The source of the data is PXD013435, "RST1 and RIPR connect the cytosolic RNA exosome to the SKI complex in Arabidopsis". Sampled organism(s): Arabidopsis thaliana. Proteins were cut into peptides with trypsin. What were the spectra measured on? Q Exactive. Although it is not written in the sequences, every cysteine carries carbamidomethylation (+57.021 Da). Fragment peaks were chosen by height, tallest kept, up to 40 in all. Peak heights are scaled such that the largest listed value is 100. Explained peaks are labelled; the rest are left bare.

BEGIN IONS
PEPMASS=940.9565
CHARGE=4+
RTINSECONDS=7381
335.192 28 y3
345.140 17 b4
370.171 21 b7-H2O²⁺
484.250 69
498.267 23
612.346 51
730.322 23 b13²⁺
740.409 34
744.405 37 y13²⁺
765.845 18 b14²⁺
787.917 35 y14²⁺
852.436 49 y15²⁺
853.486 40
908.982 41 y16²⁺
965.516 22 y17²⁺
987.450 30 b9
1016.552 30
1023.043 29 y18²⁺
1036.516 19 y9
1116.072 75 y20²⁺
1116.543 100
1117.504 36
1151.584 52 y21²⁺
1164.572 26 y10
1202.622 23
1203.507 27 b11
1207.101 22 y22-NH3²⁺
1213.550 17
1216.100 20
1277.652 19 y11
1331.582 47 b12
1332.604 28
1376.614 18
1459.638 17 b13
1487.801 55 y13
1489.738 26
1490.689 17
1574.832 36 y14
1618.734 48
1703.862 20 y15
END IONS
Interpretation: SAADQQRETESQQAGEDLLESPLLQEEKSIDSTK (90%)
Mods: none; Error: +1.2 ppm; Intensity explained: 57%; Bonds covered: 16 of 33; Measured neutral mass: 3759.797 Da; Stretches of unproven order: S1-D4, Q5-T9, E10-S11, G15-E16, P22-L23, E26-D31, S32-K34